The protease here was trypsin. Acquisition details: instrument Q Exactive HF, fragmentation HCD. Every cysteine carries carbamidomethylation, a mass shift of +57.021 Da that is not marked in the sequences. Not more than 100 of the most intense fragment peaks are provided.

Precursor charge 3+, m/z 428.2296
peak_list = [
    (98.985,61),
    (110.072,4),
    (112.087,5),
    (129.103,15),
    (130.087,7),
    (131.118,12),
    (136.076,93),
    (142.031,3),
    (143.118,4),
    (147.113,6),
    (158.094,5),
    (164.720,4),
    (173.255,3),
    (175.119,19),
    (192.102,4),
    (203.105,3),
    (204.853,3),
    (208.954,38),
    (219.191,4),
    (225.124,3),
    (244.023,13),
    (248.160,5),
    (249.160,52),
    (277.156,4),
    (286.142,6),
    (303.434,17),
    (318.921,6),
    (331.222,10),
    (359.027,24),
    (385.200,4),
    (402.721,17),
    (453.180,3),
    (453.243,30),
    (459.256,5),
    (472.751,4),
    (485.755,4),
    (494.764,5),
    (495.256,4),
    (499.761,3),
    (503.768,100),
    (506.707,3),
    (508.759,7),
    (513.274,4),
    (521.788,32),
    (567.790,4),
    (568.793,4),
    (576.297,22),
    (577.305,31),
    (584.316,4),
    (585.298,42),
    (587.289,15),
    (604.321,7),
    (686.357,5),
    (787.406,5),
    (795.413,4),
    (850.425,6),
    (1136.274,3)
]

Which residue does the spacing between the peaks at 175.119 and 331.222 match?
The gap amounts to 156.103; the matching residue is arginine (R) at residue mass 156.101.

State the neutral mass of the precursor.
1281.667 Da, from (m/z − 1.00728) × 3.

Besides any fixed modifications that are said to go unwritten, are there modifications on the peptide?
None to report.

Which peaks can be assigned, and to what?
175.119: y1; 331.222: y2; 604.321: y5; 402.721: y7++; 453.243: y8++; 503.768: y9++; 585.298: y10++; 277.156: b2; 158.094: y1-NH3; 587.289: y5-NH3; 686.357: y6-NH3; 787.406: y7-NH3; 494.764: y9-H2O++; 495.256: y9-NH3++; 576.297: y10-H2O++; 249.160: a2; 203.105: int(TT); 112.087: Imm-R-NH3; 136.076: Imm-Y

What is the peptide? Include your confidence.
LYTTTVSGERR [very strong]

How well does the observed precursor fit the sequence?
The calculated m/z comes out at 428.2298, for an error of -0.6 ppm.

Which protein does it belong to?
ATP-dependent RNA helicase (Dvir\GJ19298, B4M1G4), residues 842 to 852.